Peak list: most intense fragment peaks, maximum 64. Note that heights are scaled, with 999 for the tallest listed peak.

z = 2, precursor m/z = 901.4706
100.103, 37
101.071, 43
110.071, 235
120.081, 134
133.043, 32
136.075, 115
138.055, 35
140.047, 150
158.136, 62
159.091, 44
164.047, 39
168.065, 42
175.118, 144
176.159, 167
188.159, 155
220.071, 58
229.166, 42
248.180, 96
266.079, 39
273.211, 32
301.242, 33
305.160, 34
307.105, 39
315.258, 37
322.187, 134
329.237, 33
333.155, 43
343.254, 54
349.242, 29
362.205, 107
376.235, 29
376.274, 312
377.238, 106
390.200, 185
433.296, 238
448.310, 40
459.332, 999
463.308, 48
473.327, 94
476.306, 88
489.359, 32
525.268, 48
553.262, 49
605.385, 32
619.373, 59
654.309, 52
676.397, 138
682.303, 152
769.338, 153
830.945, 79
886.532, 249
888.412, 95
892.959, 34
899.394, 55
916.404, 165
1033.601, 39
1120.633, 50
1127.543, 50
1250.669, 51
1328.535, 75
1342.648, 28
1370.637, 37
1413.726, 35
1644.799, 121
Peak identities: 376.274 = y1, 433.296 = y2, 619.373 = y3, 676.397 = y4, 886.532 = y6, 1033.601 = y7, 1120.633 = y8, 390.200 = b1, 553.262 = b2, 682.303 = b3, 769.338 = b4, 916.404 = b5, 362.205 = a1, 525.268 = a2, 654.309 = a3, 888.412 = a5, 892.959 = parent-NH3++, 120.081 = immonium F, 133.043 = immonium C(cam), 136.075 = immonium Y, 159.091 = immonium W
Best hit: (+229.16)-C(+57.02)YESFPLGWGK(+229.16)
Conf.: 0.99
Share of listed intensity explained: 39%
Cleavages seen: 9 of 10
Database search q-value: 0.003
Residues whose order the peaks leave open: P6-L7

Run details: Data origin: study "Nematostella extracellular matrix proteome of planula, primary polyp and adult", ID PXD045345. The material is from Nematostella vectensis. The sample: material: decellularized mesoglea (extracellular matrix). The proteins underwent trypsin digestion. The experiment used Q Exactive as its mass spectrometer.